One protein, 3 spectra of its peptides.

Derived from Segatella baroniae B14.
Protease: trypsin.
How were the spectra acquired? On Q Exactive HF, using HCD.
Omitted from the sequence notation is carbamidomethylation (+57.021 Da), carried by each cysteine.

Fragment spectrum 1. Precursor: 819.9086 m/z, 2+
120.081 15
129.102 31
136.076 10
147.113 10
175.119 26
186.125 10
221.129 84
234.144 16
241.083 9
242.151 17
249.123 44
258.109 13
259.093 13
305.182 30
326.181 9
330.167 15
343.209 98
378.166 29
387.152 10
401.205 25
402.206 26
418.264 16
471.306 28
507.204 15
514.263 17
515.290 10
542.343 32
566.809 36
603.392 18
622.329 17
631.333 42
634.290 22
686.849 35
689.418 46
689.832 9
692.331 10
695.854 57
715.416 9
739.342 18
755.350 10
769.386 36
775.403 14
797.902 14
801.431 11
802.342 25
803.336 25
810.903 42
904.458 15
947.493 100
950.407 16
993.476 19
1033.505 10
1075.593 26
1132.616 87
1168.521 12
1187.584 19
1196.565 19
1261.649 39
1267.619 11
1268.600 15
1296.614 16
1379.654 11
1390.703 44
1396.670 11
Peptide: TFEEGKEEFAKPAR (confident, 99%)
Peak assignments: y1 175.119; y3 343.209; y4 471.306; y5 542.343; y6 689.418; y8 947.493; y9 1075.593; y10 1132.616; y10 2+ 566.809; y11 1261.649; y11 2+ 631.333; y12 1390.703; y12 2+ 695.854; y13 2+ 769.386; b2 249.123; b3 378.166; b4 507.204; b6 692.331; b8 950.407; b10 1168.521; b11 1296.614; y3-NH3 326.181; y7-NH3 801.431; y11-H2O 2+ 622.329; y12-H2O 2+ 686.849; a2 221.129; precursor-H2O 2+ 810.903; int GK 186.125; int EE-H2O 241.083; int EE 259.093; F immonium 120.081

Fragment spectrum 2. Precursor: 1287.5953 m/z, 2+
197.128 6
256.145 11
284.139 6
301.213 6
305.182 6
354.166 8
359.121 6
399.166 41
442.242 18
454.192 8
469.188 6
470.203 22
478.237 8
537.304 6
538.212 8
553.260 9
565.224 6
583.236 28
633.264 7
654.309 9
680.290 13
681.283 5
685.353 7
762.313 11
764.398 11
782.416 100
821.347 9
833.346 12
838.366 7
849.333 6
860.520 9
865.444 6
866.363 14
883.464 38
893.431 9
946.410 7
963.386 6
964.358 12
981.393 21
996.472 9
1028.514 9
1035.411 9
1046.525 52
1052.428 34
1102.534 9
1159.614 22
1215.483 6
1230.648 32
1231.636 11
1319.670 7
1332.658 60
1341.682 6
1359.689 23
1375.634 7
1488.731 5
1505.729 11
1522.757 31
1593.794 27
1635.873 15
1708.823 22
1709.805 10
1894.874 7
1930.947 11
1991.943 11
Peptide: [Gln->pyro-Glu]-QLEDNPWDAYEAIYTPGSVHTGK (confident, 99%)
Peak assignments: y3 305.182; y4 442.242; y7 685.353; y8 782.416; y9 883.464; y10 1046.525; y11 1159.614; y12 1230.648; y13 1359.689; y14 1522.757; y15 1593.794; y16 1708.823; y17 1894.874; y18 1991.943; y18 2+ 996.472; b3 354.166; b4 469.188; b5 583.236; b6 680.290; b7 866.363; b8 981.393; b9 1052.428; b10 1215.483; y8-H2O 764.398; y9-H2O 865.444; y10-H2O 1028.514; y13-H2O 1341.682; y14-NH3 1505.729; b5-H2O 565.224; b7-NH3 849.333; b8-H2O 963.386; b8-NH3 964.358; b9-NH3 1035.411; a2 197.128; int PW-CO 256.145; int PW 284.139; int EDN 359.121; int PWD 399.166; int PWDA 470.203; int PGSVH 478.237; int PWDAY 633.264; int PWDAYE 762.313

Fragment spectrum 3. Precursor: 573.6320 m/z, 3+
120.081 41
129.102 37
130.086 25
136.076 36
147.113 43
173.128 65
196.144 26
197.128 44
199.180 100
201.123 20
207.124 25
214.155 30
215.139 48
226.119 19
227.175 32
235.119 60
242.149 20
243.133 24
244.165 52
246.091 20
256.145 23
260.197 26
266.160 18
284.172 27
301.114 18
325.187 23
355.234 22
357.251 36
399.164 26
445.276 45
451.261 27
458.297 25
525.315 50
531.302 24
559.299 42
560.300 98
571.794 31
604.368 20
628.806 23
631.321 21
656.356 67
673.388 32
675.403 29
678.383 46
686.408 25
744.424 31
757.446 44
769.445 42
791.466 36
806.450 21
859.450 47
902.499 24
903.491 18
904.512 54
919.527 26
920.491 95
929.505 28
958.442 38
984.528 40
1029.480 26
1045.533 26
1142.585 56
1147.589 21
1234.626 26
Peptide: QLTPHPWDALDANLK (confident, 99%)
Peak assignments: y1 147.113; y2 260.197; y4 445.276; y5 560.300; y6 673.388; y7 744.424; y8 859.450; y9 1045.533; y10 1142.585; y10 2+ 571.794; b2 242.149; y1-H2O 129.102; y1-NH3 130.086; y11-H2O 2+ 631.321; b3-H2O 325.187; b5-H2O 559.299; b6-H2O 656.356; b8-NH3 958.442; b9-NH3 1029.480; b11-H2O 2+ 628.806; a2 214.155; int DAN 301.114; int PWD 399.164
Probably co-isolated: LLQIGYTLPK, 2+, precursor 573.35. Ions: b2 227.175; y2 244.165; b3 355.234; y3 357.251; y4 458.297; y6 678.383; y7 791.466; y8 919.527

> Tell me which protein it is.
Small ribosomal subunit protein bS1 (PBR_2594, D8DYU9).

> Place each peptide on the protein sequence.
QLTPHPWDALDANLK (282-296), QLEDNPWDAYEAIYTPGSVHTGK (456-478), TFEEGKEEFAKPAR (539-552).

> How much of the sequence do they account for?
52 of 593 residues; coverage 9%.